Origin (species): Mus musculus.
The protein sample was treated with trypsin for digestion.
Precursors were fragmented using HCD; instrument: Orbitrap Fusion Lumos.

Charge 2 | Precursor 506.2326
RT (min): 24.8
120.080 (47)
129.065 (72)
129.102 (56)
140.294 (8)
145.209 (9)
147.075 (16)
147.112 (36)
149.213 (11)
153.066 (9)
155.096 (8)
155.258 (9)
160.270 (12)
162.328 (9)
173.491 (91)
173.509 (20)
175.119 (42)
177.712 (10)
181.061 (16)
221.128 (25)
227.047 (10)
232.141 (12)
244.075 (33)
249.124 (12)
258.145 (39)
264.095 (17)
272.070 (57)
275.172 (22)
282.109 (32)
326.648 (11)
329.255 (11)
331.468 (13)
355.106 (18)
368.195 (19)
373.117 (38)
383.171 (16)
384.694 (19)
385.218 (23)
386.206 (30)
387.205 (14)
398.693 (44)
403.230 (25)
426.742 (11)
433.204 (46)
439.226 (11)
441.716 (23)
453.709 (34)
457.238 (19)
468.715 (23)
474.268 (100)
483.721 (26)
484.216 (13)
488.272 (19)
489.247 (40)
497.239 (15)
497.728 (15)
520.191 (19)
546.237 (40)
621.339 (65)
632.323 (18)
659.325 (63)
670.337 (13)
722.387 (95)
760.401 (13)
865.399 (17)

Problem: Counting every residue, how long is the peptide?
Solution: 8 residues long.

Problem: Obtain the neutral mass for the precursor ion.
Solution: 1010.451 Da [(m/z − 1.00728) × 2].

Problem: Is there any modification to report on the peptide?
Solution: Yes, as follows: carbamidomethylation on C2.

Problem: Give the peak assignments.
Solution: y1 +K = 147.112, y2 +Q = 275.172, y3 +Q = 403.230, y4 +A = 474.268, y5 +F = 621.339, y6 +T = 722.387, y7(2+) +C[Carbamidomethyl] = 441.716, y1-H2O = 129.102, y2-NH3 = 258.145, y3-H2O = 385.218, y3-NH3 = 386.206, y4-NH3 = 457.238, y7-NH3 = 865.399, y7-NH3(2+) = 433.204, b2-H2O = 272.070, b3-H2O = 373.117, b4-H2O = 520.191, prec-NH3(2+) = 497.728, immonium F = 120.080

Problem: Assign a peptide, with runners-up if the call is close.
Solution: {"EC[Carbamidomethyl]TFAQQK": "confident, 99%"}